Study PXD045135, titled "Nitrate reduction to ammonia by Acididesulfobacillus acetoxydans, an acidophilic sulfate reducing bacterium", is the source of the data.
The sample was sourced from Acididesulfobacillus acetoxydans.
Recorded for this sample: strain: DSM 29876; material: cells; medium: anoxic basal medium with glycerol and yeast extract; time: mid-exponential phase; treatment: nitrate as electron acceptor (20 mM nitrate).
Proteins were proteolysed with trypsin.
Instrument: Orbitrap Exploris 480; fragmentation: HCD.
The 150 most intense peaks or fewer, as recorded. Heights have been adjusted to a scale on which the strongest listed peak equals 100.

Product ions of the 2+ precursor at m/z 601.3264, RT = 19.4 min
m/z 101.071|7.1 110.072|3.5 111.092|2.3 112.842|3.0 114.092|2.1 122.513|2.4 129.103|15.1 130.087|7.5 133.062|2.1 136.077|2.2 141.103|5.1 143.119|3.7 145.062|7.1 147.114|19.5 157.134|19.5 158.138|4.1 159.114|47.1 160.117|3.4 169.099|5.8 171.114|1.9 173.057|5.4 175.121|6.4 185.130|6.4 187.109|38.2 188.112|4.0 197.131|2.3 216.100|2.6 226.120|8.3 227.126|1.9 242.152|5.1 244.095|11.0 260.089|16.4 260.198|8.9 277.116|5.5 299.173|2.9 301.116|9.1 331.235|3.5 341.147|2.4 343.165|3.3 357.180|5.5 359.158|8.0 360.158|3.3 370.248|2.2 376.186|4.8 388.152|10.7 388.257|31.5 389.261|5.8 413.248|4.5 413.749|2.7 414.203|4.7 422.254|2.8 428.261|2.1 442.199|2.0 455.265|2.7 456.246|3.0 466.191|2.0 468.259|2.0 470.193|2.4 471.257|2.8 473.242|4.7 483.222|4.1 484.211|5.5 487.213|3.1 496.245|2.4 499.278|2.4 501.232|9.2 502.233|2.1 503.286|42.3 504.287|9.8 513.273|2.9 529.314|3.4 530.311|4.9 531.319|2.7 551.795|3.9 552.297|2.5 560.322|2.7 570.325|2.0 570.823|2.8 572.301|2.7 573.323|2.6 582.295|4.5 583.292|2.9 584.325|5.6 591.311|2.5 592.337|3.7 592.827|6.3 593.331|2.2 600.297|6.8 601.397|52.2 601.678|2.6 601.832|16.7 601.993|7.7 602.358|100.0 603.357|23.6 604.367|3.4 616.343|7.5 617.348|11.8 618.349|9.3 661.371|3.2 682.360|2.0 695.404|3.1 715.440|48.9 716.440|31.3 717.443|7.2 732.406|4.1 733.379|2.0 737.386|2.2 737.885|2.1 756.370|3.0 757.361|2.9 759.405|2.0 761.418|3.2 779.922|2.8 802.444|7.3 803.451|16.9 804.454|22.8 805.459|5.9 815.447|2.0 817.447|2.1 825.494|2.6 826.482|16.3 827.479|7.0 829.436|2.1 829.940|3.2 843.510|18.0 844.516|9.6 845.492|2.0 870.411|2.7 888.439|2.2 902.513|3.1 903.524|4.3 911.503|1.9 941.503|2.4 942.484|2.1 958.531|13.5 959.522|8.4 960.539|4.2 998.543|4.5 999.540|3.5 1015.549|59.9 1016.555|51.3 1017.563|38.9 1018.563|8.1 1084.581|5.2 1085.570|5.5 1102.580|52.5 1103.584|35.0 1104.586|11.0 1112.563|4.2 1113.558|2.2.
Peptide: VSGDQLVDGAIK (99%)
Elemental formula: C51H88N14O19; Precursor mass error: +2.7 ppm; Measured neutral mass: 1200.638 Da; Order not shown by the fragments: L6-V7
Fragment annotation:
| m/z | ion |
|---|---|
| 147.114 | y1 |
| 260.198 | y2 |
| 331.235 | y3 |
| 388.257 | y4 |
| 503.286 | y5 |
| 715.440 | y7 |
| 422.254 | y8 2+ |
| 958.531 | y9 |
| 1015.549 | y10 |
| 1102.580 | y11 |
| 551.795 | y11 2+ |
| 187.109 | b2 |
| 359.158 | b4 |
| 487.213 | b5 |
| 129.103 | y1-H2O |
| 130.087 | y1-NH3 |
| 370.248 | y4-H2O |
| 825.494 | y8-H2O |
| 413.248 | y8-H2O 2+ |
| 941.503 | y9-NH3 |
| 471.257 | y9-NH3 2+ |
| 499.278 | y10-H2O 2+ |
| 1084.581 | y11-H2O |
| 169.099 | b2-H2O |
| 226.120 | b3-H2O |
| 341.147 | b4-H2O |
| 470.193 | b5-NH3 |
| 582.295 | b6-H2O |
| 159.114 | a2 |
| 145.062 | internal-SG |
| 173.057 | internal-GD |
| 216.100 | internal-DQ-CO |
| 244.095 | internal-DQ |
| 260.089 | internal-SGD |
| 301.116 | internal-GDQ |
| 343.165 | internal-VDGA |
| 357.180 | internal-DQL |
| 414.203 | internal-GDQL |
| 456.246 | internal-DQLV |
| 101.071 | imm Q |
| 160.117 | a2 iso1 |
| 188.112 | b2 iso1 |
| 360.158 | b4 iso1 |
| 389.261 | y4 iso1 |
| 413.749 | y8-H2O 2+ iso1 |
| 504.287 | y5 iso1 |
| 552.297 | y11 2+ iso1 |
| 716.440 | y7 iso1 |
| 717.443 | y7 iso2 |
| 1016.555 | y10 iso1 |
| 1017.563 | y10 iso2 |
| 1018.563 | y10 iso3 |
| 1103.584 | y11 iso1 |
| 1104.586 | y11 iso2 |
Likely interfering peptide: AIGGVSVSGPSIR [z=2] - y1 175.121, b2 185.130, b3 242.152, b4 299.173, y5 529.314, y6 616.343, y8 802.444